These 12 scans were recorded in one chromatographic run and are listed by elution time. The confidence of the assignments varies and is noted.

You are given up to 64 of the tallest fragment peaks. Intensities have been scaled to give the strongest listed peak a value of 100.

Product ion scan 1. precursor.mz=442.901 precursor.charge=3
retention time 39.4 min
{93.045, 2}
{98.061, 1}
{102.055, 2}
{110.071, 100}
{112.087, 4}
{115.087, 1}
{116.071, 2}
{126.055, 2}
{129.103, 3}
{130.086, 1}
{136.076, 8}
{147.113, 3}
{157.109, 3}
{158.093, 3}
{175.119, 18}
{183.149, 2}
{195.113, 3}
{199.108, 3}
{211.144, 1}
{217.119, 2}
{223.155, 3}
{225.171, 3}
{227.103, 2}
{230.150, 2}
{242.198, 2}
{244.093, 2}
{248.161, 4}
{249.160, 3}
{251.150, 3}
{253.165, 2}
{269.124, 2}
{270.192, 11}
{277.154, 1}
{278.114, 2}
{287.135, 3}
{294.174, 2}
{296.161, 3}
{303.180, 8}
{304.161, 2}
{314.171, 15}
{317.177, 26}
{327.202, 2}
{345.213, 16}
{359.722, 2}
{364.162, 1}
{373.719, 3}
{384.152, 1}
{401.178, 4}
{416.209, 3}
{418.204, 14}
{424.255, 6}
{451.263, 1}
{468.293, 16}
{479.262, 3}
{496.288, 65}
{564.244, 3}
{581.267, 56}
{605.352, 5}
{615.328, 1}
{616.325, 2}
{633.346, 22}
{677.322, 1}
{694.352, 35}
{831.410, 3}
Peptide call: RLPEHLYNER
How sure: high, 99%
Annotated peaks:
mz,ion
102.06,immonium E
110.07,immonium H
112.09,immonium R-NH3
136.08,immonium Y
157.11,y1-H2O
158.09,y1-NH3
175.12,y1
183.15,int LP-CO
199.11,int PE-CO
211.14,int LP
223.16,int HL-CO
227.10,int PE
242.20,a2
244.09,int NE
249.16,int LY-CO
251.15,int HL
253.17,b2-NH3
270.19,b2
277.15,int LY
278.11,int YN
287.14,y2-NH3
304.16,y2
317.18,b5²⁺
364.16,int PEH
373.72,b6²⁺
401.18,y3-NH3
416.21,y6²⁺
418.20,y3
468.29,a4
479.26,b4-NH3
496.29,b4
564.24,y4-NH3
581.27,y4
605.35,a5
616.33,b5-NH3
633.35,b5
677.32,y5-NH3
694.35,y5
831.41,y6

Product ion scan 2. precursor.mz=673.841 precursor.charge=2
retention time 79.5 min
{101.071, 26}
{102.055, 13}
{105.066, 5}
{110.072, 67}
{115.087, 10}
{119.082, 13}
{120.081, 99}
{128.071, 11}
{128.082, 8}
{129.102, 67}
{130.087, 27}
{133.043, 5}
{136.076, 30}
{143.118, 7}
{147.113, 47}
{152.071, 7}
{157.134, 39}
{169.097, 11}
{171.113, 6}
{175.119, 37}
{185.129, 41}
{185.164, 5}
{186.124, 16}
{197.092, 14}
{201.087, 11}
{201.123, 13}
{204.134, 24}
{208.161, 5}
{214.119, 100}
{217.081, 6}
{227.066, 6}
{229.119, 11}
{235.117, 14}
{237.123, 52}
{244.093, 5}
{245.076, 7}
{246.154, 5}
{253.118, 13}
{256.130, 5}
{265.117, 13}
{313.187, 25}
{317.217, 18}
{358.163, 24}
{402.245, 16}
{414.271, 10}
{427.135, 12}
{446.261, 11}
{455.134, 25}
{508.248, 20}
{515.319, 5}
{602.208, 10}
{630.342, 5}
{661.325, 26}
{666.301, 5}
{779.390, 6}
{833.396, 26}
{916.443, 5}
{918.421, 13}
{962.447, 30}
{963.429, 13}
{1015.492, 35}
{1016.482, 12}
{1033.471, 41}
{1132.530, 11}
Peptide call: AIFPC[Carbamidomethyl]QDTPAVK
How sure: high, 99%
Annotated peaks:
mz,ion
101.07,immonium Q
120.08,immonium F
129.10,y1-H2O
130.09,y1-NH3
133.04,immonium C(cam)
147.11,y1
157.13,a2
185.13,b2
317.22,y3
414.27,y4
508.25,y9²⁺
515.32,y5
630.34,y6
1015.49,y9

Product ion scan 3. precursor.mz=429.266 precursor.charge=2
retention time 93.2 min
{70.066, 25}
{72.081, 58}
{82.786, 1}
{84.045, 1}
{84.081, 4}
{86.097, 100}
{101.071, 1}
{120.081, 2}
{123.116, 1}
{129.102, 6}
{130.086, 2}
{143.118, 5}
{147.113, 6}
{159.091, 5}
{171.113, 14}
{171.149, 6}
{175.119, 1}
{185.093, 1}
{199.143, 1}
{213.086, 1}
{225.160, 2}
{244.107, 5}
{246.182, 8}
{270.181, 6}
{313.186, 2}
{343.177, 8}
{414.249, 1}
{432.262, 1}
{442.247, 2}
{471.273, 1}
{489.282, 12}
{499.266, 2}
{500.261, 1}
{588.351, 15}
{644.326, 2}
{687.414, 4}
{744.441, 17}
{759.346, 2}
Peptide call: LGVVGWVK
How sure: high, 99%
Annotated peaks:
mz,ion
72.08,immonium V
84.08,immonium K-NH3
86.10,immonium L/I
129.10,y1-H2O
130.09,y1-NH3
143.12,a2
147.11,y1
159.09,immonium W
171.11,b2
171.15,int VV-CO
199.14,int VV
244.11,int GW
246.18,y2
270.18,b3
313.19,int GVVG
343.18,int VGW
414.25,y3-H2O
432.26,y3
442.25,int VVGW
471.27,y4-H2O
489.28,y4
588.35,y5
687.41,y6
744.44,y7

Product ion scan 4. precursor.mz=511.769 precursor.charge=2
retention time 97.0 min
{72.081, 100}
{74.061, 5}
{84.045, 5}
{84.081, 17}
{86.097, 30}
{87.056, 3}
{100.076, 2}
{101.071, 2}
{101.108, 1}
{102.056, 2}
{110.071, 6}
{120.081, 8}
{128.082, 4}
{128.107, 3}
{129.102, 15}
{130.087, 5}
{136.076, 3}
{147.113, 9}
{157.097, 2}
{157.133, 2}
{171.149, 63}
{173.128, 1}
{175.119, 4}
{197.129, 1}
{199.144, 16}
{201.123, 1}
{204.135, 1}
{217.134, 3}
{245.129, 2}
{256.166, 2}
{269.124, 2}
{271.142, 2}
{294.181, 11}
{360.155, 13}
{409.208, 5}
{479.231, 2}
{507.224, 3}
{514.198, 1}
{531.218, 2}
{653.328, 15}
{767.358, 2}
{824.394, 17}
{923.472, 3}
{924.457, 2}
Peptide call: VVGNPFDFK
How sure: high, 99%
Annotated peaks:
mz,ion
72.08,immonium V
84.08,immonium K-NH3
87.06,immonium N
101.11,immonium K
120.08,immonium F
129.10,y1-H2O
130.09,y1-NH3
147.11,y1
157.10,int VG
171.15,a2
199.14,b2
217.13,int PF-CO
245.13,int PF
256.17,b3
269.12,int GNP
271.14,int VGN
294.18,y2
360.16,int PFD
409.21,y3
507.22,int PFDF
653.33,y5
824.39,y7

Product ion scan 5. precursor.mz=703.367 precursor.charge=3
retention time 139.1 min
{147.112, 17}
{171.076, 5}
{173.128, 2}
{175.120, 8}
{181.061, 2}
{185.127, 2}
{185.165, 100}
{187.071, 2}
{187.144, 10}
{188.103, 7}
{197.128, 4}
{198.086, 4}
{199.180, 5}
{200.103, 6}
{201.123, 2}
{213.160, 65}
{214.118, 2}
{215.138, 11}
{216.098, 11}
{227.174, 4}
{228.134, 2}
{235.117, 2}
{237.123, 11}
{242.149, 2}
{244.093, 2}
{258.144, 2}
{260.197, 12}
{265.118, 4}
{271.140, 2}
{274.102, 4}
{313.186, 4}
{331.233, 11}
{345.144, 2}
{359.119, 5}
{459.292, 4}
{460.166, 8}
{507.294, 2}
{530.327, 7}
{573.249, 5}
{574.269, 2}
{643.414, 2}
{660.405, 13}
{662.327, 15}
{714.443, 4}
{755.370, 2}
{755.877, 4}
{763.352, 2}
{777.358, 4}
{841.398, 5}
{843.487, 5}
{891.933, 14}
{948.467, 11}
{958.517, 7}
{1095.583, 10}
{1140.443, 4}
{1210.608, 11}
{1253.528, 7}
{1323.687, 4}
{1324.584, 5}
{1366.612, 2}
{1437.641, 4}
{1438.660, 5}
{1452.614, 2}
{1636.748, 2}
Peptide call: IVITGDADIDHDEALAQAIK
How sure: high, 99%
Annotated peaks:
mz,ion
147.11,y1
185.13,int AL
185.17,a2
187.07,int DA
187.14,int IT-CO
197.13,int IT-H2O
200.10,int AQ
213.16,b2
215.14,int IT
244.09,int GDA
260.20,y2
271.14,int AQA
274.10,int TGD
313.19,int LAQ
331.23,y3
359.12,int GDAD
459.29,y4
530.33,y5
643.41,y6
714.44,y7
755.37,y14²⁺
841.40,y16²⁺
843.49,y8
891.93,y17²⁺
948.47,y18²⁺
958.52,y9
1095.58,y10
1210.61,y11
1323.69,y12

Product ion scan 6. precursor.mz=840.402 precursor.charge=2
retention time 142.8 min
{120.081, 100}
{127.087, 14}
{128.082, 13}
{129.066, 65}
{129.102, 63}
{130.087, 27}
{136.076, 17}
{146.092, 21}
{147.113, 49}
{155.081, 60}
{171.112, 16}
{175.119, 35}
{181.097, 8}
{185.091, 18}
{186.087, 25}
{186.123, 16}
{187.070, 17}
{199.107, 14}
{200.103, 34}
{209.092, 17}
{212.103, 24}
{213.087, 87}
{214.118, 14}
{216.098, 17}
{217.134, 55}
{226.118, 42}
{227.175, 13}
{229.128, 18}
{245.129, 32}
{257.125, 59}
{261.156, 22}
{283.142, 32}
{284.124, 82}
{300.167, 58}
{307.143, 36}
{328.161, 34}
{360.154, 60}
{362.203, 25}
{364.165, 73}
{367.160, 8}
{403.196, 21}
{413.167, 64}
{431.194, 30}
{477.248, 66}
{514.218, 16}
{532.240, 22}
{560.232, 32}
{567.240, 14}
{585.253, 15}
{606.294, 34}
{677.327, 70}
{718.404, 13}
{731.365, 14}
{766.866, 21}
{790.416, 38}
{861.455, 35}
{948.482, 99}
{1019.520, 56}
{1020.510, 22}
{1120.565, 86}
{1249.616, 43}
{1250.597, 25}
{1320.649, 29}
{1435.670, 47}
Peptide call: FPDAETASAIAELGC[Carbamidomethyl]K
How sure: high, 99%
Annotated peaks:
mz,ion
120.08,immonium F
129.10,y1-H2O
130.09,y1-NH3
147.11,y1
171.11,int LG
185.09,int PD-CO
187.07,int DA
213.09,int PD
217.13,a2
245.13,b2
284.12,int PDA
307.14,y2
360.15,b3
364.17,y3
403.20,a4
413.17,int PDAE
431.19,b4
477.25,y4
514.22,int PDAET
532.24,a5
560.23,b5
585.25,int PDAETA
606.29,y5
677.33,y6
766.87,y15²⁺
790.42,y7
861.46,y8
948.48,y9
1019.52,y10
1120.57,y11
1249.62,y12
1320.65,y13
1435.67,y14

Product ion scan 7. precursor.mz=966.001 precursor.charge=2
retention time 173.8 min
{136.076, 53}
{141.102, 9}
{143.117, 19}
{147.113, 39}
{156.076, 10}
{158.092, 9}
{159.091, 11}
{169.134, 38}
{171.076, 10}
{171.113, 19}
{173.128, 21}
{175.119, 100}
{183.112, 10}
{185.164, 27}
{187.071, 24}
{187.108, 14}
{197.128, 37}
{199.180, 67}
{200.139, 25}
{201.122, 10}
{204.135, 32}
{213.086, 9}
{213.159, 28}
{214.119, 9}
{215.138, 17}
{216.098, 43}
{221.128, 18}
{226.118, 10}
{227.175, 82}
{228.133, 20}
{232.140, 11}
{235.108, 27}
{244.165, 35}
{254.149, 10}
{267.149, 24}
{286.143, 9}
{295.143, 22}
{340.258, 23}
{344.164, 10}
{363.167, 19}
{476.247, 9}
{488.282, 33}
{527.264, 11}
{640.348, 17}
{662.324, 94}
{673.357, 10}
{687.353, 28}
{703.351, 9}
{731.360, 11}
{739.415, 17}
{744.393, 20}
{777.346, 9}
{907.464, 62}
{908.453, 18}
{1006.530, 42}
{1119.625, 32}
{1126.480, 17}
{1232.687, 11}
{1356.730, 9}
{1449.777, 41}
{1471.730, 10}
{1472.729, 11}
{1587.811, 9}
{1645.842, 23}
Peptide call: GEVPVGC[Carbamidomethyl]LLVYNGEVIGR
How sure: fairly high, 90%
Annotated peaks:
mz,ion
136.08,immonium Y
158.09,y1-NH3
175.12,y1
187.07,b2
232.14,y2
254.15,int PVG
286.14,b3
527.26,int PVGC[Carbamidomethyl]L
640.35,int PVGC[Carbamidomethyl]LL
744.39,y7
907.46,y8
1006.53,y9
1119.63,y10
1232.69,y11
1449.78,y13
1645.84,y15

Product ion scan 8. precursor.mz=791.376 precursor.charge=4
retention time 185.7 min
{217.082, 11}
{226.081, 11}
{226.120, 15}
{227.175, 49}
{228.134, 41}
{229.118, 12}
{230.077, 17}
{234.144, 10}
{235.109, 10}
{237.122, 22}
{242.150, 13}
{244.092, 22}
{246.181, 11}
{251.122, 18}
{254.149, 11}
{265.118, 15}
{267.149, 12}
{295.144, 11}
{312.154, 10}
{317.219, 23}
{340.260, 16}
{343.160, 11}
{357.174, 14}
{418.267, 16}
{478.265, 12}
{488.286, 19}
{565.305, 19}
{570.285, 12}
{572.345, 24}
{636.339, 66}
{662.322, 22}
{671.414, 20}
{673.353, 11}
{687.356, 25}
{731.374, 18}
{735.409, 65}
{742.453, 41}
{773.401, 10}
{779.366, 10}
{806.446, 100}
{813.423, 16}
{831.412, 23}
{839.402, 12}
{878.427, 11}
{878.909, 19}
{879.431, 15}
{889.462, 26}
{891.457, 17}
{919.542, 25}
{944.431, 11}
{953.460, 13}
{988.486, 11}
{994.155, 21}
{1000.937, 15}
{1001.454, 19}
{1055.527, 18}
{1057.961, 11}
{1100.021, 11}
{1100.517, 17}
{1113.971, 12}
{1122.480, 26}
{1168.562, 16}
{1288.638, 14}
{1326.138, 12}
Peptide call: GQDM[Oxidation]ETEAHQNKLEEMINELAVAM[Oxidation]TAVK
How sure: low, 50%
Other possibilities: GQDMETEAHQNKLEEM[Oxidation]INELAVAM[Oxidation]TAVK, low, 40%
Positional isomers that this scan does not fully resolve.
Annotated peaks, taking the likeliest candidate:
mz,ion
242.15,int AVA
246.18,y2
317.22,y3
418.27,y4
565.31,y5
572.35,y6-CH4SO
636.34,y6
671.41,y7-CH4SO
735.41,y7
742.45,y8-CH4SO
806.45,y8
889.46,y16²⁺
919.54,y9
1000.94,b17²⁺
1057.96,b18²⁺
1113.97,b19-NH3²⁺
1122.48,b19²⁺

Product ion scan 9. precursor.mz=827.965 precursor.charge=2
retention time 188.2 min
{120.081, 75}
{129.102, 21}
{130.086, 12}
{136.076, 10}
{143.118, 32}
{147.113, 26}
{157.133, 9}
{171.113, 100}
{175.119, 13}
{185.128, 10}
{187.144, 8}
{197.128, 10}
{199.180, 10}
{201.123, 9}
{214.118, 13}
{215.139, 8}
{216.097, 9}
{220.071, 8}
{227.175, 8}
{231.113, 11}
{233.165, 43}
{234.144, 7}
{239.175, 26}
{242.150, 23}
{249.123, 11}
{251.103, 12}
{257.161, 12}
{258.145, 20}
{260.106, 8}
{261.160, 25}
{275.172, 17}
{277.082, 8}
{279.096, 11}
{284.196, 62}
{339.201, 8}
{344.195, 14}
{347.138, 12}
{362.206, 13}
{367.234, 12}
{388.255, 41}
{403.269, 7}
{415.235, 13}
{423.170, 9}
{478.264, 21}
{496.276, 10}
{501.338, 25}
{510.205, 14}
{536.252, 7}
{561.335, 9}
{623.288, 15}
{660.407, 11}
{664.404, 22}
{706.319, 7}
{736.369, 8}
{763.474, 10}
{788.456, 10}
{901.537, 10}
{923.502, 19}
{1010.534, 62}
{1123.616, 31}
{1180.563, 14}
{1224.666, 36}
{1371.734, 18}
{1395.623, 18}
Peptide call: VALFTLSC[Carbamidomethyl]VYILQK
How sure: high, 99%
Annotated peaks:
mz,ion
120.08,immonium F
129.10,y1-H2O
130.09,y1-NH3
136.08,immonium Y
143.12,a2
147.11,y1
157.13,int AL-CO
171.11,b2
185.13,int AL
187.14,int TL-CO
197.13,int TL-H2O
199.18,int IL-CO
201.12,int LS
215.14,int TL
227.18,int IL
231.11,int FT-H2O
233.17,int LF-CO
242.15,int LQ
249.12,int FT
257.16,y2-H2O
258.15,y2-NH3
260.11,int C[Carbamidomethyl]V
261.16,int LF
275.17,y2
284.20,b3
344.20,int LFT-H2O
347.14,int SC[Carbamidomethyl]V
362.21,int LFT
388.26,y3
423.17,int C[Carbamidomethyl]VY
501.34,y4
510.21,int SC[Carbamidomethyl]VY
536.25,int C[Carbamidomethyl]VYI
664.40,y5
763.47,y6
923.50,y7
1010.53,y8
1123.62,y9
1224.67,y10
1371.73,y11

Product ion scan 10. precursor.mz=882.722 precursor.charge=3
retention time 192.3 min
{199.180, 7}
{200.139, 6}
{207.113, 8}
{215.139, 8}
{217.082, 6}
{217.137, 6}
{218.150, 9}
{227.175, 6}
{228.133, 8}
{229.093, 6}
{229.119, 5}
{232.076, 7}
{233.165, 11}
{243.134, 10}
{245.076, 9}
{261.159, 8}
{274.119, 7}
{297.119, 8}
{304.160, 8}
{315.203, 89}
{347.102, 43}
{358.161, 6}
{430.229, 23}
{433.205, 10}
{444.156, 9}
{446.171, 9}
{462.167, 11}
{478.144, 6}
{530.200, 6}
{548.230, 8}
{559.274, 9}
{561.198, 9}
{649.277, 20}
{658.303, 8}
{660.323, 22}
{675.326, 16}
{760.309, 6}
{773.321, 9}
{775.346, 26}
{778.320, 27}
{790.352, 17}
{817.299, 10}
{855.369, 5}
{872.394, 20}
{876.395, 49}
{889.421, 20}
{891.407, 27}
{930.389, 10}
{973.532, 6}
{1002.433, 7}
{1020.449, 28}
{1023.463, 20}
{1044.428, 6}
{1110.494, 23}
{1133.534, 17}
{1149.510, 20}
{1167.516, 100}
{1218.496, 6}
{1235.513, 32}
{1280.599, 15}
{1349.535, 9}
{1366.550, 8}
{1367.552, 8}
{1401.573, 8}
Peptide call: LFNNWDVC[Carbamidomethyl]ADMIGSFTDTEDPAK
How sure: high, 99%
Annotated peaks:
mz,ion
200.14,y2-H2O
217.08,int TD
218.15,y2
229.09,int NN
232.08,int C[Carbamidomethyl]A
233.17,a2
245.08,int ED
261.16,b2
315.20,y3
347.10,int C[Carbamidomethyl]AD
430.23,y4
446.17,int DVC[Carbamidomethyl]A
478.14,int C[Carbamidomethyl]ADM
530.20,int NNWD
559.27,y5
658.30,b5-NH3
660.32,y6
675.33,b5
773.32,b6-NH3
775.35,y7
790.35,b6
872.39,b7-NH3
876.40,y8
889.42,b7
1023.46,y9
1110.49,y10
1149.51,y11-H2O
1167.52,y11
1218.50,b10-NH3
1235.51,b10
1280.60,y12
1349.54,b11-NH3
1366.55,b11
1367.55,b11 iso1
Another precursor seems to contribute: EGQM[Oxidation]PEELNLDELLELETDEER [z=3] - y2 304.16, y3 433.21, b4 462.17, y4 548.23, y5 649.28, y6 778.32, b7 817.30, y7 891.41, b8 930.39, y8 1020.45, b9 1044.43, y9 1133.53

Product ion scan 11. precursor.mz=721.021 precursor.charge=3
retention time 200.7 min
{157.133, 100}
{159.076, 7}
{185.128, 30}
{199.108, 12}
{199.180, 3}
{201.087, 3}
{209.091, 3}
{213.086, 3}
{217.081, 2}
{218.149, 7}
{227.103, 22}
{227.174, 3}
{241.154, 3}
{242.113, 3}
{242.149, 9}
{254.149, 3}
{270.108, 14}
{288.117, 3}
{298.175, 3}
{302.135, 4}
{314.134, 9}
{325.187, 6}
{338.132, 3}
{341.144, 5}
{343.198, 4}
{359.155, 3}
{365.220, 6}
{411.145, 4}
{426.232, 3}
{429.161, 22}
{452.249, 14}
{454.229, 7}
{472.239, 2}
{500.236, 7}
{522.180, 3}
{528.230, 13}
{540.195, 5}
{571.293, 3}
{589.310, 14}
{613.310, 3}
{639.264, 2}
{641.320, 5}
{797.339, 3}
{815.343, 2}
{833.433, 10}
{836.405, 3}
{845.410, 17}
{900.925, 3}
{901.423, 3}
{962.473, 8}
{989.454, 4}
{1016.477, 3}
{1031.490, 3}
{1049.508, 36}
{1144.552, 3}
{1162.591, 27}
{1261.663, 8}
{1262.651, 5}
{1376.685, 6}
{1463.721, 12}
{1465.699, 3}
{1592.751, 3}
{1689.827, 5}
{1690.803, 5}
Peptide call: AIGTEPESDVLSEIMHSFAK
How sure: high, 99%
Annotated peaks:
mz,ion
157.13,a2
159.08,int GT
185.13,b2
199.11,int EP-CO
209.09,int EP-H2O
217.08,int ES
218.15,y2
227.10,int EP
242.15,b3
270.11,int GTE-H2O
288.12,int GTE
302.14,int SDV
314.13,int PES
325.19,b4-H2O
343.20,b4
365.22,y3
429.16,int PESD
452.25,y4
454.23,b5-H2O
472.24,b5
528.23,int PESDV
571.29,y5-H2O
589.31,y5
833.43,y7
836.41,y15-H2O²⁺
845.41,y15²⁺
900.93,y16-H2O²⁺
901.42,y16-NH3²⁺
962.47,y8
1031.49,y9-H2O
1049.51,y9
1162.59,y10
1261.66,y11
1376.69,y12
1463.72,y13
1592.75,y14
1689.83,y15

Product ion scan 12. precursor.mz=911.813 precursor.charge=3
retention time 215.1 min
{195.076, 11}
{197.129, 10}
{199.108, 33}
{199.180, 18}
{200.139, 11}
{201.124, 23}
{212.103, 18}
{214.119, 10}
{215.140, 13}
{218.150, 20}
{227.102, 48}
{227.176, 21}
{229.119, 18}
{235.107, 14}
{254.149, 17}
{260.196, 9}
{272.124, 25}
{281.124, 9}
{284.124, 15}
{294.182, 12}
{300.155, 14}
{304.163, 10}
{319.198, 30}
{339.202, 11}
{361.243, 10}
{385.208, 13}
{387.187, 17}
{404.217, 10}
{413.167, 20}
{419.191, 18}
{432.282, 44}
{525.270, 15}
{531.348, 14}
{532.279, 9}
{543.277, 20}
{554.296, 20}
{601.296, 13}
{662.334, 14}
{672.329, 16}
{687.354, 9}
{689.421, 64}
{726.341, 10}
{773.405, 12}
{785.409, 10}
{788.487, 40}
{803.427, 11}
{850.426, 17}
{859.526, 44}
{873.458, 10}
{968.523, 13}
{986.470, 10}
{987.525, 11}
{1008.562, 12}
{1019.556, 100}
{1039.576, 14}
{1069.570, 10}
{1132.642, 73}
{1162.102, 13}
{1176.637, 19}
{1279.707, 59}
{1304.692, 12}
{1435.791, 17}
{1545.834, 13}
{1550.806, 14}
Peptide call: ALPEGEYLDTVIQQHAEFIFATIK
How sure: fairly high, 90%
Annotated peaks:
mz,ion
260.20,y2
361.24,y3
432.28,y4
987.53,y17²⁺
1039.58,y9
1162.10,y20²⁺
1176.64,y10
1304.69,y11
1545.83,y13

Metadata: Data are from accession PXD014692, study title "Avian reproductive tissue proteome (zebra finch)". The sample was prepared from Taeniopygia guttata. Digestion was done with trypsin. Acquisition details: instrument Q Exactive, fragmentation HCD.